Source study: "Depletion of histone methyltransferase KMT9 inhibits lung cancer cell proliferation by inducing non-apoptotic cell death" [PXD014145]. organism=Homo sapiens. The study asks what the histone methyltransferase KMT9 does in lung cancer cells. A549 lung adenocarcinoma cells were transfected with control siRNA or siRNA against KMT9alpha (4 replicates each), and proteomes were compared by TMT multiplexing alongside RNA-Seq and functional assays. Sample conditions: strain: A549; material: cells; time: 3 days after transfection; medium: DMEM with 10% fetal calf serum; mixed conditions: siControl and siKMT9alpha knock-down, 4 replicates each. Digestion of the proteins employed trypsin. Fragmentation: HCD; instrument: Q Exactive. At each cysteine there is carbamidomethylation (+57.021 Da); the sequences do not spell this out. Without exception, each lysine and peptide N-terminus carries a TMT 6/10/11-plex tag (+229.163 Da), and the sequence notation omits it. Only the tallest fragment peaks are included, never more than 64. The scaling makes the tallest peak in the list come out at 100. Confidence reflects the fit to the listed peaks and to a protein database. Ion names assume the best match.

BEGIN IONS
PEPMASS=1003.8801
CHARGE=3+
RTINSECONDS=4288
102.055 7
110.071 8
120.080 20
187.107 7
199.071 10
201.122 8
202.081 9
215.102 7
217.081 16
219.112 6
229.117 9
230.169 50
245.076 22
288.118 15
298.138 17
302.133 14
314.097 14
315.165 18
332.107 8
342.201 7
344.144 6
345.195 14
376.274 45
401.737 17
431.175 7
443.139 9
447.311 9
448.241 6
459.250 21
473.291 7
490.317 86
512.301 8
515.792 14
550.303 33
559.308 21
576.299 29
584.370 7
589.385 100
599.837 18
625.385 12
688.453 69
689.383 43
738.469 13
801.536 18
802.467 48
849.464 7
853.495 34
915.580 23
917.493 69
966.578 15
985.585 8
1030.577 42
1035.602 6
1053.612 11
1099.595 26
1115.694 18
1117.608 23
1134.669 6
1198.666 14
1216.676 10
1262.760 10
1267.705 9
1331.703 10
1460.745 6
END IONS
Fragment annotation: 376.27 is y1 +K | 490.32 is y2 +N | 589.39 is y3 +V | 688.45 is y4 +V | 801.54 is y5 +L | 915.58 is y6 +N | 1115.69 is y8 +LS | 1262.76 is y9 +F | 448.24 is b2 +M[Oxidation]A | 576.30 is b3 +Q | 689.38 is b4 +L | 802.47 is b5 +L | 917.49 is b6 +D | 1030.58 is b7 +L | 1117.61 is b8 +S | 1216.68 is b9 +V | 1331.70 is b10 +D | 1460.75 is b11 +E | 473.29 is y2-NH3 | 985.59 is y7-NH3 | 512.30 is b3-CH4SO | 625.39 is b4-CH4SO | 738.47 is b5-CH4SO | 853.50 is b6-CH4SO | 966.58 is b7-CH4SO | 1053.61 is b8-CH4SO | 1099.60 is b8-H2O | 1198.67 is b9-H2O | 1267.71 is b10-CH4SO | 187.11 is int SV | 199.07 is int ES-H2O | 201.12 is int LS | 202.08 is int SN | 215.10 is int VD | 217.08 is int ES | 219.11 is int AF | 229.12 is int LD | 245.08 is int DE | 288.12 is int SEA | 302.13 is int SVD | 314.10 is int DES-H2O | 315.17 is int LSN | 332.11 is int DES | 342.20 is int LLD | 344.14 is int VDE | 431.18 is int SVDE | 102.06 is immonium E | 120.08 is immonium F | 230.17 is intact tag
Suggested sequence: M[Oxidation]AQLLDLSVDESEAFLSNLVVNK
How sure: 99%
Mods: oxidation on M1 | Chemical formula: C127[13C]8H223N29[15N]2O43S | Calculated monoisotopic mass: 3008.6146 Da | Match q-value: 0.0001 | Protein's organism: Homo sapiens | Order not shown by the fragments: M1-A2, S12-A14, L16-S17